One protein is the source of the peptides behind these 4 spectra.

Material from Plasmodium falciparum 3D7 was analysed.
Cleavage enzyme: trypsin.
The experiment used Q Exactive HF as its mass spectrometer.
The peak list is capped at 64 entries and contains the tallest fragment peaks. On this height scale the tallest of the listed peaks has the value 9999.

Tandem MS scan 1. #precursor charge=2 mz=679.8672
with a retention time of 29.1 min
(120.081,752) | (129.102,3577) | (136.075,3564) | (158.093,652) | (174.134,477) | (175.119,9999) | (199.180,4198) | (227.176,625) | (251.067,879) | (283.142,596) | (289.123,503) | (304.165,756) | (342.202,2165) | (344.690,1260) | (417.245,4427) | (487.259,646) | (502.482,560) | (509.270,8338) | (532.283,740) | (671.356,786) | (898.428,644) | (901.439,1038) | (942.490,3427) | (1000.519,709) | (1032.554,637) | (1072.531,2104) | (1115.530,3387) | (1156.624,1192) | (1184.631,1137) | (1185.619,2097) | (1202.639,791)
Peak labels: 175.12 y1 +R; 304.17 y2 +E; 417.25 y3 +I; 344.69 y5++ +RD; 509.27 y8++ +VTE; 227.18 b2 +II; 342.20 b3 +D; 671.36 b6 +VTE; 942.49 b8 +RD; 158.09 y1-NH3; 901.44 y7-NH3; 1115.53 y9-NH3; 199.18 a2
Assignment: IIDVTERDIER 99%

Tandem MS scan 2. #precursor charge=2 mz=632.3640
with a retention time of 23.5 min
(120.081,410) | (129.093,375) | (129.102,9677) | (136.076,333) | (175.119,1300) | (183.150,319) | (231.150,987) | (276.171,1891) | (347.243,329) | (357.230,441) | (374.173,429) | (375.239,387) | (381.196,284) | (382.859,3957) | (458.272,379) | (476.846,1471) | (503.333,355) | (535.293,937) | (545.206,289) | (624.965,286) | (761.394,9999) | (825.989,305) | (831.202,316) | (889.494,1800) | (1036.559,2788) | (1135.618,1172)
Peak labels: 175.12 y1 +R; 535.29 y4 +FVN; 761.39 y6 +PE; 381.20 y6++; 889.49 y7 +K; 1036.56 y8 +F; 1135.62 y9 +V; 375.24 b3 +KVF; 503.33 b4 +K; 357.23 b3-H2O; 347.24 a3; 276.17 int(FK); 374.17 int(PEF); 120.08 immonium F
Assignment: KVFKPEFVNR 99%

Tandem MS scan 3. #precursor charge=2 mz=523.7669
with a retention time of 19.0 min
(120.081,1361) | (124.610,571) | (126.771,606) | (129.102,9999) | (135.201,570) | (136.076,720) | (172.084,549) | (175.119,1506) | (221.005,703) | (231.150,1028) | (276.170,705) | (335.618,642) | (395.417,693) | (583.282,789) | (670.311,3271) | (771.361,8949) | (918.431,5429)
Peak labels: 175.12 y1 +R; 583.28 y5; 670.31 y6 +S; 771.36 y7 +T; 918.43 y8 +F; 276.17 b2 +KF; 120.08 immonium F; 136.08 immonium Y
Assignment: KFTSGTSYR 99%

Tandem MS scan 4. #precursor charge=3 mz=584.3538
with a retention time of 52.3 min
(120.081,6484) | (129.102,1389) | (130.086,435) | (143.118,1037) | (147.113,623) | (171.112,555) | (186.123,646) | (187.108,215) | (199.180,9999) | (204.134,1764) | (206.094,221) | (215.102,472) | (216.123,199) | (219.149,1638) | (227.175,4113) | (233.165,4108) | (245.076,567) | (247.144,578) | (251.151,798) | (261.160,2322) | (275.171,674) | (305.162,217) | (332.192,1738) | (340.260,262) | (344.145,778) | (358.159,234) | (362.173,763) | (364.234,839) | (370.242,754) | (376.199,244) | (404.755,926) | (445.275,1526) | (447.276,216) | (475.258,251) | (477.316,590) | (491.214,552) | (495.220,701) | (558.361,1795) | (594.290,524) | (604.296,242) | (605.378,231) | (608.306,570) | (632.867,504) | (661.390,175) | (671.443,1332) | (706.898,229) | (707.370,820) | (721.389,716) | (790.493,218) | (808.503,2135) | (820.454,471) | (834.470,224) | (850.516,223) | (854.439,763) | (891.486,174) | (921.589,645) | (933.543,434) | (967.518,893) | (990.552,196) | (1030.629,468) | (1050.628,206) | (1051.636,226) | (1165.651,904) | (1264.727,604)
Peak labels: 147.11 y1 +K; 204.13 y2 +G; 275.17 y3 +A; 332.19 y4 +G; 445.28 y5 +L; 558.36 y6 +L; 671.44 y7 +L; 808.50 y8 +H; 404.76 y8++; 921.59 y9 +I; 1050.63 y10 +E; 1165.65 y11 +D; 1264.73 y12 +V; 632.87 y12++; 227.18 b2 +II; 340.26 b3 +L; 129.10 y1-H2O; 130.09 y1-NH3; 186.12 y2-H2O; 187.11 y2-NH3; 199.18 a2; 143.12 int(LG-CO); 171.11 int(LG); 215.10 int(VD); 219.15 int(FV-CO); 233.17 int(LF-CO); 245.08 int(DE); 247.14 int(FV); 251.15 int(IH); 261.16 int(LF); 344.15 int(VDE); 358.16 int(DEI); 362.17 int(FVD); 364.23 int(IHL); 475.26 int(LFVD); 477.32 int(IHLL); 491.21 int(FVDE); 495.22 int(DEIH); 120.08 immonium F; 1051.64 y10 iso1
Assignment: IILFVDEIHLLLGAGK 99%

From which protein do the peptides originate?
Heat shock protein 101 (PF3D7_1116800, Q8IIJ8).

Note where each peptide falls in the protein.
KFTSGTSYR (273-281), IILFVDEIHLLLGAGK (302-317), IIDVTERDIER (440-450), KVFKPEFVNR (791-800).

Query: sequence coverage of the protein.
They cover 5% of the protein, 46 of its 906 residues.